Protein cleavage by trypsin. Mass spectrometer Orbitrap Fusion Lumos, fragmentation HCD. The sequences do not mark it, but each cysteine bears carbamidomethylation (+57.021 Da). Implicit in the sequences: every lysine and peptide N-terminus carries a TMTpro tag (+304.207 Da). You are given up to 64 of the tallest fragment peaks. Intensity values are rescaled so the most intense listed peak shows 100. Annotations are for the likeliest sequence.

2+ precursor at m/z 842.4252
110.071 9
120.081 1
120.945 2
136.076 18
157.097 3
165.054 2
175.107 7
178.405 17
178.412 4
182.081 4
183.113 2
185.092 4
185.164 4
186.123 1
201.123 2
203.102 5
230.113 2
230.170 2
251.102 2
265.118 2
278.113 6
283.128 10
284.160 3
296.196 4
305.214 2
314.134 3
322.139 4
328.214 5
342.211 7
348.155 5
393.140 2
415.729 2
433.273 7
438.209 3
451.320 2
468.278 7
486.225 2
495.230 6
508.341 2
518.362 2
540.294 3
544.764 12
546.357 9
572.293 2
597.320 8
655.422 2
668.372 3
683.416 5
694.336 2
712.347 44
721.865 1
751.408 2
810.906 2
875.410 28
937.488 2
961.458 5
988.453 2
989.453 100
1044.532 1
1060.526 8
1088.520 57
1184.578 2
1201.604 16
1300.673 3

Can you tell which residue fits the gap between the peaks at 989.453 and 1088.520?
Between the peaks lies a gap of 99.067, matching valine (V), for which the residue mass is 99.068.

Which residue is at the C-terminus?
Tyrosine (Y).

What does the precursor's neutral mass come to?
From (m/z − 1.00728) × 2 we get 1682.836 Da.

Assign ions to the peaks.
136.076 (immonium Y); 175.107 (int. TT-CO); 182.081 (y(1)); 183.113 (int. VT-H2O); 185.092 (int. TT-H2O); 201.123 (int. VT); 203.102 (int. TT); 265.118 (y(2)-H2O); 278.113 (int. YN); 283.128 (y(2)); 305.214 (whole tag); 393.140 (int. DYN); 468.278 (b(1)); 597.320 (b(2)); 694.336 (b(3)-H2O); 712.347 (b(3)); 875.410 (b(4)); 961.458 (a(5)); 989.453 (b(5)); 1060.526 (a(6)); 1088.520 (b(6)); 1184.578 (b(7)-NH3); 1201.604 (b(7)); 1300.673 (b(8))

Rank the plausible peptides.
YEDYNVIVTTY (99%)